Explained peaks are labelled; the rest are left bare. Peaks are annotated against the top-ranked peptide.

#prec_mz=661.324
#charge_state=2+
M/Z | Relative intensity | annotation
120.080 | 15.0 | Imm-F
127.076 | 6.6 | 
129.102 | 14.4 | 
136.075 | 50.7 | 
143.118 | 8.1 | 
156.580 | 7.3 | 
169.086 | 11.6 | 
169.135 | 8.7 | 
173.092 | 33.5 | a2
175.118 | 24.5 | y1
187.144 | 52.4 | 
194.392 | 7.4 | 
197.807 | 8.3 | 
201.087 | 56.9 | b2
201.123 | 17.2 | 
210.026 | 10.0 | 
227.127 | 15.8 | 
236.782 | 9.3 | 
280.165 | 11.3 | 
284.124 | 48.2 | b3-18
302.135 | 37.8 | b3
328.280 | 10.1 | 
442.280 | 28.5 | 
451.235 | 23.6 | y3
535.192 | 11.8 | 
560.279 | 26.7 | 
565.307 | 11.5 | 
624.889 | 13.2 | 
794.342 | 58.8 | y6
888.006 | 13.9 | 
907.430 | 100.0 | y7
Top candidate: AETILNNDFER (prob. 0.99)
Modifications: none
Chemical formula: C56H88N16O21
Calculated mass: 1320.6310 Da
Bonds covered: 6 of 10
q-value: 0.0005
Observed mass: 1320.633 Da
Order taken from the database: A1-E2, N6-D8, F9-E10

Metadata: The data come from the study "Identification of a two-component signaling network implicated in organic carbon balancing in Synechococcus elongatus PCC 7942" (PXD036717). The origin of the sample is Synechococcus elongatus PCC 7942 = FACHB-805. The study looks for two-component signaling proteins in Synechococcus elongatus PCC 7942 that may sense sugar or energy status, using a strain engineered to export sucrose (CscB-SPS). Proximity labeling with APEX2 fused to RpaA, CikB, ManS or NblS mapped the protein interactors of each factor against the parent strain without the fusion. The runs here are combined search outputs for each bait-versus-control comparison. The enzyme used for digestion was trypsin. Spectra from Q Exactive. Peaks come from MaxQuant's processed lists, in which most multiply charged fragments are given as 1+.